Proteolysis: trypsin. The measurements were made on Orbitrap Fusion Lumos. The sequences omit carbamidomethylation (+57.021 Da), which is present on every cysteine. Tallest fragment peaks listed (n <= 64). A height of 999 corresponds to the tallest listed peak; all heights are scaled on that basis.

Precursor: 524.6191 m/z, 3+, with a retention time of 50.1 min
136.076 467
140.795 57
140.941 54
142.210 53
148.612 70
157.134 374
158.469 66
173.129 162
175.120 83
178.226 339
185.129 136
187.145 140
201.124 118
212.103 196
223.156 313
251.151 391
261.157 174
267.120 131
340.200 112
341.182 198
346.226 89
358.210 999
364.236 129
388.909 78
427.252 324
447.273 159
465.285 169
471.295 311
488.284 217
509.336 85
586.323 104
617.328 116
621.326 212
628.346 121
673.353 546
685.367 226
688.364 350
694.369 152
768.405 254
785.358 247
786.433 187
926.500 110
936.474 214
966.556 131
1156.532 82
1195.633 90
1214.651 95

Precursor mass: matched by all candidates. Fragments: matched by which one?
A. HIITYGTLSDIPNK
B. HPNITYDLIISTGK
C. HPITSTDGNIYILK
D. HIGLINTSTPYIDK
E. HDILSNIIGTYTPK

Choose A, HIITYGTLSDIPNK. Matches among the b and y ions: 12 for A, 0 for B, 1 for C, 1 for D and 0 for E.

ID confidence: 99%
Peak identities:
m/z 358.210: y3
m/z 673.353: y6
m/z 136.076: imm Y
m/z 251.151: b2
m/z 223.156: a2
m/z 471.295: y4
m/z 768.405: b7-18
m/z 685.367: b6
m/z 341.182: y3-17
m/z 212.103: int. PN
m/z 786.433: y7
m/z 261.157: y2
m/z 465.285: b4
m/z 173.129: int. LS-28
m/z 447.273: b4-18
m/z 364.236: b3
m/z 628.346: b5
m/z 201.124: int. LS
m/z 340.200: y3-18
m/z 926.500: y9-18
m/z 586.323: y5
m/z 1214.651: b11
m/z 346.226: b3-18